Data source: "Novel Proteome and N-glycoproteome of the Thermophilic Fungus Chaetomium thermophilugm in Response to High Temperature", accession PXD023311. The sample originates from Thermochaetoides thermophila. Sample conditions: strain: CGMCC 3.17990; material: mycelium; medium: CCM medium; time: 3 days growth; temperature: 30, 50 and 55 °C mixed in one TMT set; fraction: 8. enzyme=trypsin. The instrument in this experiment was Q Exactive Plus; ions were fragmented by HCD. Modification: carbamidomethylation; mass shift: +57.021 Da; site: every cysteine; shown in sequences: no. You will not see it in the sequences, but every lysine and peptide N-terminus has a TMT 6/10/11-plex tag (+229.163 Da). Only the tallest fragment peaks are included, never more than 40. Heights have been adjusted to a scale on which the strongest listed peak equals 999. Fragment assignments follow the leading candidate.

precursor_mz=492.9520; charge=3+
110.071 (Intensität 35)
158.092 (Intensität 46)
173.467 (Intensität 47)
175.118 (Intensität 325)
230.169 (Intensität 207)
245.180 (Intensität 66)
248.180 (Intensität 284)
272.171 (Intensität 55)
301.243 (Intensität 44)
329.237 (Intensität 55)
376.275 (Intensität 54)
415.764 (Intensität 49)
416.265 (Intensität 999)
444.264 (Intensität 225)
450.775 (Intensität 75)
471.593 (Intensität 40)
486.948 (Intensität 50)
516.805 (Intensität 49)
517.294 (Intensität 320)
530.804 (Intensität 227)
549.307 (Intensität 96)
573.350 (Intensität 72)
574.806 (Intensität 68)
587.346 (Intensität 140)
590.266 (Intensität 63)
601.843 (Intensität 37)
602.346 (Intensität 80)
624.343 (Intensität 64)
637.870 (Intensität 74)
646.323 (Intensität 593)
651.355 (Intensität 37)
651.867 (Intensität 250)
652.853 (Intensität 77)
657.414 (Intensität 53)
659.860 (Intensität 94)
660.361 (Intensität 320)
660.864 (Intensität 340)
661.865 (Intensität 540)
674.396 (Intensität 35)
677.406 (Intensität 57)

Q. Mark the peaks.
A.
175.118 y1
416.265 y5^2
517.294 y7^2
574.806 y8^2
329.237 b1
444.264 b2
646.323 b4
530.804 b6^2
587.346 b7^2
651.867 b8^2
158.092 y1-17
301.243 a1
486.948 prec-18^3
657.414 internal GKIE
230.169 intact tag

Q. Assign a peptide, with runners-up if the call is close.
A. VDSDGKIER
Posterior probability: 0.99

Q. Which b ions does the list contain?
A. b1, b2, b4, b6, b7 and b8.

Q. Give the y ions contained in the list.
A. y1, y5, y7 and y8.

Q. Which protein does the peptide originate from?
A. 40S ribosomal protein S27a-like protein (CTHT_0018840, G0S2X5, Chaetomium thermophilum), residues 108 to 116.